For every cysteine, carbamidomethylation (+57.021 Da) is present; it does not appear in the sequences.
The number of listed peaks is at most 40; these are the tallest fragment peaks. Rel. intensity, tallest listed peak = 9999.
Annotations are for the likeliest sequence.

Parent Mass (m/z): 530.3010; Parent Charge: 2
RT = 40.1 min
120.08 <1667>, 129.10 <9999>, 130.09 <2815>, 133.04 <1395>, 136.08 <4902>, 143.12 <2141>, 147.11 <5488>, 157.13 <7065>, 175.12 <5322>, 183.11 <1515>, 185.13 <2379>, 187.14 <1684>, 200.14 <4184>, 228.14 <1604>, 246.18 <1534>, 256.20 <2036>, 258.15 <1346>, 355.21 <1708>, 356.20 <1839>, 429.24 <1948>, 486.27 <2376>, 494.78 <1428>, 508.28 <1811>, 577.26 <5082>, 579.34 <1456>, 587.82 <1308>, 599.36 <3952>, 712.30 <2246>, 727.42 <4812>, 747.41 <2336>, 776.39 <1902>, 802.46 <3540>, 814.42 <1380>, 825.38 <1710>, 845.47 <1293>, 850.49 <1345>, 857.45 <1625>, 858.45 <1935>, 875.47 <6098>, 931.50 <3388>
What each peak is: [(147.11, "y1"), (246.18, "y2"), (802.46, "y6"), (931.50, "y7"), (258.15, "b2"), (814.42, "b6"), (129.10, "y1-H2O"), (130.09, "y1-NH3"), (486.27, "y4-NH3"), (599.36, "y5-NH3")]
Possible sequences:
1. KQ[+0.9840]WLQEVK (confidence 99%)
Modified residues: deamidation on Q2; Elemental formula: C49H78N12O14; Error: +10.7 ppm; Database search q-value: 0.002; Protein match: Aspartate aminotransferase, mitochondrial (GOT2, P00505); Species: Homo sapiens; Measured neutral mass: 1058.587 Da

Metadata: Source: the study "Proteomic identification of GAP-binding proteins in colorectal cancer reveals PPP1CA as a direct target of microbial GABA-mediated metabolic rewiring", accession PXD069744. organism=Homo sapiens. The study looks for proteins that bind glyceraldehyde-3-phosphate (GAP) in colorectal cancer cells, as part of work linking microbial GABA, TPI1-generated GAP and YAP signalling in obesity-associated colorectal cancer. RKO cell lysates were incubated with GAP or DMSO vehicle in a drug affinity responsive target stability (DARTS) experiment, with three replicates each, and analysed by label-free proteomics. Sample details: strain: RKO; material: cell lysate; health: colorectal cancer; treatment: vehicle (DMSO). Cleaved with trypsin. MS/MS on Orbitrap Fusion Lumos, fragmentation by HCD.